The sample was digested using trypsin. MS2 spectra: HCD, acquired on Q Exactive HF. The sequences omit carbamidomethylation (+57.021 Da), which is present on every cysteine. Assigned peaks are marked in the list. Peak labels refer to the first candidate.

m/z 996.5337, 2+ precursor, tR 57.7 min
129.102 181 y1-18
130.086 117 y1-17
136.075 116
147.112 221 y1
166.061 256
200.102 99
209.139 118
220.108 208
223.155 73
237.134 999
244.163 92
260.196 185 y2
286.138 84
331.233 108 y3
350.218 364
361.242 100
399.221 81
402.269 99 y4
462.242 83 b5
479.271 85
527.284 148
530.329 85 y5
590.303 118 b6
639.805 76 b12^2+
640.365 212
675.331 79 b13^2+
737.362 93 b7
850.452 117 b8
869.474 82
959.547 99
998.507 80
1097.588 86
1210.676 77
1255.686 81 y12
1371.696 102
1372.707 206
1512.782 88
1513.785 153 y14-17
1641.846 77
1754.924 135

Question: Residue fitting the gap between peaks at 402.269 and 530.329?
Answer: They sit 128.060 apart, and that matches glutamine (Q) (residue mass 128.059).

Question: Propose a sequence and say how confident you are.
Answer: AVGPHQFLGNQEAIQAAIK (high)